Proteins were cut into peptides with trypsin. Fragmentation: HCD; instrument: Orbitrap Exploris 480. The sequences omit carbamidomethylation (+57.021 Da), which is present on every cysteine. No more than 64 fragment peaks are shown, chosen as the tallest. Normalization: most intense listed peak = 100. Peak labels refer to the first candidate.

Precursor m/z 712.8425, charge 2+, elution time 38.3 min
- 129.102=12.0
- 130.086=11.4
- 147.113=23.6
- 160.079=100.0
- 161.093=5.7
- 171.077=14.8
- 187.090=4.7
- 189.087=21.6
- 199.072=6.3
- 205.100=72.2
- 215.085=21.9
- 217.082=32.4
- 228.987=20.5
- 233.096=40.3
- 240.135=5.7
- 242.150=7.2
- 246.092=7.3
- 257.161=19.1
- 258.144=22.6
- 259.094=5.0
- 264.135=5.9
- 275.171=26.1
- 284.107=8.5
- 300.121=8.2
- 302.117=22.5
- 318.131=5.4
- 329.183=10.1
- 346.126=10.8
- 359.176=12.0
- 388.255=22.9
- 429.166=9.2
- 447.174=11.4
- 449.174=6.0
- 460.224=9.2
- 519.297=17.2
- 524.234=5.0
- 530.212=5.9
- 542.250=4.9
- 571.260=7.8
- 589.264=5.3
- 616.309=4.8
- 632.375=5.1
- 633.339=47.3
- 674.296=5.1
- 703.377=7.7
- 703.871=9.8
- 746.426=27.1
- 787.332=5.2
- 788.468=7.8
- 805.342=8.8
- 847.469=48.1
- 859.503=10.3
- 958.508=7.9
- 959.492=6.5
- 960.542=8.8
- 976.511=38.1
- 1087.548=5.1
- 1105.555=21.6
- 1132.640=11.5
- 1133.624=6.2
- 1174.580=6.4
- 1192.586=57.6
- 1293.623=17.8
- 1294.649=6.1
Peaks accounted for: none
Best match: unassigned